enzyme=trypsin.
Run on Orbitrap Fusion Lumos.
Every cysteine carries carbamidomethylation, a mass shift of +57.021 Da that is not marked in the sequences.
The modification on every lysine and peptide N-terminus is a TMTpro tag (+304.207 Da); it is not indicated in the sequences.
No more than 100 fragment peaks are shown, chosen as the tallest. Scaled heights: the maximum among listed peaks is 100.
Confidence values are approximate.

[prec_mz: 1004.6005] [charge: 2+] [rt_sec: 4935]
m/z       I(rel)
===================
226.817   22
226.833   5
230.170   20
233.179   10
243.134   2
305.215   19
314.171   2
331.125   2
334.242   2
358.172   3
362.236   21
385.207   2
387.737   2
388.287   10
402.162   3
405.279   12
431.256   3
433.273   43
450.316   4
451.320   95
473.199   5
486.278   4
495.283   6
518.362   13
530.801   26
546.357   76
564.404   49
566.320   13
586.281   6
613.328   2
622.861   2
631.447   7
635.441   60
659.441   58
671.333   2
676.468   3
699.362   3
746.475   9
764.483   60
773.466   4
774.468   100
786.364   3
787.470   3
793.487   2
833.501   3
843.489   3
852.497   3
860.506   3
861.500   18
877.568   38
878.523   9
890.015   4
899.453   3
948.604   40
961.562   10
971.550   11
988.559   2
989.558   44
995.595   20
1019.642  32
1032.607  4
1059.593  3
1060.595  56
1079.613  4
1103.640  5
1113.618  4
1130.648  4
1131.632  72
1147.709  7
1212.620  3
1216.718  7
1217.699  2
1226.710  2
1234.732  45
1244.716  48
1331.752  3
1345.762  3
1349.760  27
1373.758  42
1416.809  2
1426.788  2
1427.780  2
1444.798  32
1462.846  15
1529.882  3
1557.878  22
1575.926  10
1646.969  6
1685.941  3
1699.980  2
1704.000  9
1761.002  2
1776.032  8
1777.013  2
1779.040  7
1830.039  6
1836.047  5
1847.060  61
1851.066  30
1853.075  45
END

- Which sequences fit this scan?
  - GALIDSQAAIEALK (very strong, 99%)

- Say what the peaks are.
  243.134 internal IE
305.215 intact tag
314.171 internal AIE
331.125 internal DSQ
334.242 a1+
358.172 internal SQAA
362.236 b1+
385.207 internal AAIE
402.162 internal DSQA
405.279 a2+
433.273 b2+
451.320 y1+
518.362 a3+
546.357 b3+
564.404 y2+
631.447 a4+
635.441 y3+
659.441 b4+
746.475 y4-H2O+
764.483 y4+
774.468 b5+
833.501 a6+
843.489 b6-H2O+
861.500 b6+
877.568 y5+
948.604 y6+
961.562 a7+
971.550 b7-H2O+
989.558 b7+
995.595 precursor-H2O++
1019.642 y7+
1032.607 a8+
1060.595 b8+
1103.640 a9+
1113.618 b9-H2O+
1131.632 b9+
1147.709 y8+
1216.718 y9-H2O+
1217.699 y9-NH3+
1226.710 b10-H2O+
1234.732 y9+
1244.716 b10+
1331.752 y10-H2O+
1345.762 a11+
1349.760 y10+
1373.758 b11+
1416.809 a12+
1426.788 b12-H2O+
1427.780 b12-NH3+
1444.798 b12+
1462.846 y11+
1529.882 a13+
1557.878 b13+
1575.926 y12+
1646.969 y13+